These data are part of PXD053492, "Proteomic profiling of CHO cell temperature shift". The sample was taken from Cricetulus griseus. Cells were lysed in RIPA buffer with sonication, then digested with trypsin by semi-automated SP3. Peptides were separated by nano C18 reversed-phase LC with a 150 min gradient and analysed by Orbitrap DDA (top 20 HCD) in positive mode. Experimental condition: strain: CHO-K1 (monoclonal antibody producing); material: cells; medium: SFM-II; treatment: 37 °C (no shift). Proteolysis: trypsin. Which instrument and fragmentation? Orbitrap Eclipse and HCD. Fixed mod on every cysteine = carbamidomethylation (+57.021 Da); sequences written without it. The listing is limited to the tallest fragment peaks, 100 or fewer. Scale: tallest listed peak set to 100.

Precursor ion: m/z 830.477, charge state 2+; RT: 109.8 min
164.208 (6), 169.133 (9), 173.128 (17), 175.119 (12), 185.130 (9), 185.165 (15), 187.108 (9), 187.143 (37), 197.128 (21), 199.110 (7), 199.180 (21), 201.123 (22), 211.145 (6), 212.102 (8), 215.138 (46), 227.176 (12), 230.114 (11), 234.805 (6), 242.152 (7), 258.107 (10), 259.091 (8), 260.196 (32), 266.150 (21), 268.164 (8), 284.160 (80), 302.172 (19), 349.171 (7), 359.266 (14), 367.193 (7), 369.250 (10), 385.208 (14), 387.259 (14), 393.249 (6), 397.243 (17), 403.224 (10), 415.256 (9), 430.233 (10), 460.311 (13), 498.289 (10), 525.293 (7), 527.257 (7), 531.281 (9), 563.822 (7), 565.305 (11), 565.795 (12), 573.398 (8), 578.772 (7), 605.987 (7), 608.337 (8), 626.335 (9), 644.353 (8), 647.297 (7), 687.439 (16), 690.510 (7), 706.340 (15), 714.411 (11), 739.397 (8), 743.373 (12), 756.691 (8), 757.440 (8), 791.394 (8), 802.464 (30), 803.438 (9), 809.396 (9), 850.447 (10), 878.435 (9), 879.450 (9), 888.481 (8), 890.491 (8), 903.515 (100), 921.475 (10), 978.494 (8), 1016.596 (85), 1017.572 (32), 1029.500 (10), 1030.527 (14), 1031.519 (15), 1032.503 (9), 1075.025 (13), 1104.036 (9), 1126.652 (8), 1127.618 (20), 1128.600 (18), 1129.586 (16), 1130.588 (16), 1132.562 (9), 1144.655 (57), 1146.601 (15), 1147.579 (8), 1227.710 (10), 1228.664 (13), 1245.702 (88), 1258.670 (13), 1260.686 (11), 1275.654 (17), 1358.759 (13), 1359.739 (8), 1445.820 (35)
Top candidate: ITSLTQLTDNLTVLK (99%)
Mods: none | Share of listed intensity explained: 56% | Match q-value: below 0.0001 | Taxon: Cricetulus griseus | Stretches of unproven order: I1-T2, L14-K15
Assigned peaks: 173.13 -> internal SL-28 | 187.14 -> a2 | 197.13 -> b2-18 | 201.12 -> internal SL | 212.10 -> internal TQ-18 | 215.14 -> b2 | 230.11 -> internal TQ | 242.15 -> internal QL | 260.20 -> y2 | 284.16 -> b3-18 | 302.17 -> b3 | 359.27 -> y3 | 387.26 -> a4 | 397.24 -> b4-18 | 415.26 -> b4 | 460.31 -> y4 | 498.29 -> b5-18 | 563.82 -> y10-18^2 | 573.40 -> y5 | 644.35 -> b6 | 687.44 -> y6 | 714.41 -> y13-18^2 | 757.44 -> b7 | 802.46 -> y7 | 903.52 -> y8 | 1016.60 -> y9 | 1126.65 -> y10-18 | 1127.62 -> y10-17 | 1144.66 -> y10 | 1228.66 -> y11-17 | 1245.70 -> y11 | 1445.82 -> y13